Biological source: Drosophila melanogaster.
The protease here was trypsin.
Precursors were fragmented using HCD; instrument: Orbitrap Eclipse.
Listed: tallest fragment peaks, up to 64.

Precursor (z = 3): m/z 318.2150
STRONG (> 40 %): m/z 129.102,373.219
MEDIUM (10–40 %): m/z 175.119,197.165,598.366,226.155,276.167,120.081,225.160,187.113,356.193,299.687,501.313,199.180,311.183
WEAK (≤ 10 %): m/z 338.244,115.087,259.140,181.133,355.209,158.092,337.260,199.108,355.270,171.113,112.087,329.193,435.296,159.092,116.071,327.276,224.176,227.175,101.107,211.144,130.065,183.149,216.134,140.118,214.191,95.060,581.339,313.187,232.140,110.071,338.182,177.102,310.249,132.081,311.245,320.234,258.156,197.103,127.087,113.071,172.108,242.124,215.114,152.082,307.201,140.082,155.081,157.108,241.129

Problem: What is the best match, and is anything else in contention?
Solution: KILPKPTR 99%

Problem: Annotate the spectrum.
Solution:
101.107 a1
112.087 immonium R-NH3
157.108 y1-H2O
158.092 y1-NH3
171.113 int(PT-CO)
175.119 y1
183.149 int(LP-CO)
187.113 y3 2+
199.108 int(PT)
199.180 int(IL-CO)
211.144 int(LP)
214.191 a2
224.176 b2-H2O
225.160 b2-NH3
226.155 int(PK)
227.175 int(IL)
258.156 y2-H2O
259.140 y2-NH3
276.167 y2
299.687 y5 2+
327.276 a3
337.260 b3-H2O
338.244 b3-NH3
355.209 y3-H2O
355.270 b3
356.193 y3-NH3
373.219 y3
435.296 b4-NH3
501.313 y4
581.339 y5-NH3
598.366 y5

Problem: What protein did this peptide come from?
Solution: Small ribosomal subunit protein eS7 (RpS7, Q9VA91), residues 97 to 104; number of other genes with the same peptide: 1.